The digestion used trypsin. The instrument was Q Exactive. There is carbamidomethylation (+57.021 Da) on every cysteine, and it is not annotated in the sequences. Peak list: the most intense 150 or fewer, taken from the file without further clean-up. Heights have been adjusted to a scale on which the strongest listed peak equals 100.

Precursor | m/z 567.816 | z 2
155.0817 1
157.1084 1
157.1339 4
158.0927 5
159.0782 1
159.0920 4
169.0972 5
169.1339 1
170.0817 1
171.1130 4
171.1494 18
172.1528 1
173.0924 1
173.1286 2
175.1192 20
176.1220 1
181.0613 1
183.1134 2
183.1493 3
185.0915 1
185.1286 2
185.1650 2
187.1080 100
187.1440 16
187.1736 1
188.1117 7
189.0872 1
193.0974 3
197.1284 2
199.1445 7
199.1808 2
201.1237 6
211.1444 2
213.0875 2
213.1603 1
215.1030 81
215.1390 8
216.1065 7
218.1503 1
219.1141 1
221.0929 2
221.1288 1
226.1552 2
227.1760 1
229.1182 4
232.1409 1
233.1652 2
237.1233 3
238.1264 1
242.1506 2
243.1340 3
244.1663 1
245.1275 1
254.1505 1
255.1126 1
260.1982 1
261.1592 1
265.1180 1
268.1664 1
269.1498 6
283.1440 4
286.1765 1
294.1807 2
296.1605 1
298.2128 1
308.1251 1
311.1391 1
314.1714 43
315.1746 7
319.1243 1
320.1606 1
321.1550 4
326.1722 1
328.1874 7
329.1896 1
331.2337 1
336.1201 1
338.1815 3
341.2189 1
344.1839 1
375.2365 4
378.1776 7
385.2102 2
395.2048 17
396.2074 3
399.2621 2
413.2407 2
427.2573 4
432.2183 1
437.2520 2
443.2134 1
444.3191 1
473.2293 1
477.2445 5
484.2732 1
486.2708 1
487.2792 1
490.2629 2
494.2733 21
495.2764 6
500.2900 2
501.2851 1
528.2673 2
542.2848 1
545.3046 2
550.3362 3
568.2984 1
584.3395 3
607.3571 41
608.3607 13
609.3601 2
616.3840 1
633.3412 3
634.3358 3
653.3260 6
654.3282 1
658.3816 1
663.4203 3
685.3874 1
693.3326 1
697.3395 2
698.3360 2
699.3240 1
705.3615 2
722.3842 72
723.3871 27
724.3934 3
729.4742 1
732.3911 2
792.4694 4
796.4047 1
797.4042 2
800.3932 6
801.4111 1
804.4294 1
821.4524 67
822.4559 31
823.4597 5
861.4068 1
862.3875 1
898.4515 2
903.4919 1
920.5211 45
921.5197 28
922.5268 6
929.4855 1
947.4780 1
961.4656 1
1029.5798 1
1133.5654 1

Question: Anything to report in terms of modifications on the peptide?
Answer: The answer is no.

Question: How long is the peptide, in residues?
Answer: Its length is 10 residues.

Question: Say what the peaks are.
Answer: y1 = 175.1192, y2 = 338.1815, y3 = 395.2048, y4 = 494.2733, y5 = 607.3571, y6 = 722.3842, y7 = 821.4524, y8 = 920.5211, b2 = 215.1030, b3 = 314.1714, b4 = 413.2407, b5 = 528.2673, y1-18 = 157.1084, y1-17 = 158.0927, y2-17 = 321.1550, y3-17 = 378.1776, y4-17 = 477.2445, y6-17 = 705.3615, y7-17 = 804.4294, y8-17 = 903.4919, b3-18 = 296.1605, a2 = 187.1080, a3 = 286.1765, int VV-28 = 171.1494, int IV-28 = 185.1650, int GY-28 = 193.0974, int VV = 199.1445, int DI-28 = 201.1237, int IV = 213.1603, int GY = 221.0929, int DI = 229.1182, int VVV = 298.2128, int VGY = 320.1606, int VDI = 328.1874, int DIVG = 385.2102, int VVDI = 427.2573, int VV-28 iso1 = 172.1528, y1 iso1 = 176.1220, a2 iso1 = 188.1117, b2 iso1 = 216.1065, b3 iso1 = 315.1746, int VDI iso1 = 329.1896, y3 iso1 = 396.2074, y4 iso1 = 495.2764, y5 iso1 = 608.3607, y5 iso2 = 609.3601, y6 iso1 = 723.3871, y6 iso2 = 724.3934, y7 iso1 = 822.4559, y7 iso2 = 823.4597, y8 iso1 = 921.5197, y8 iso2 = 922.5268

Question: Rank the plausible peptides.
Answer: DVVVDIVGYR
Probability: 0.99

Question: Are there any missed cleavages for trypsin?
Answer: No missed cleavages.

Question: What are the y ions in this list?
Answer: y1, y2, y3, y4, y5, y6, y7 and y8.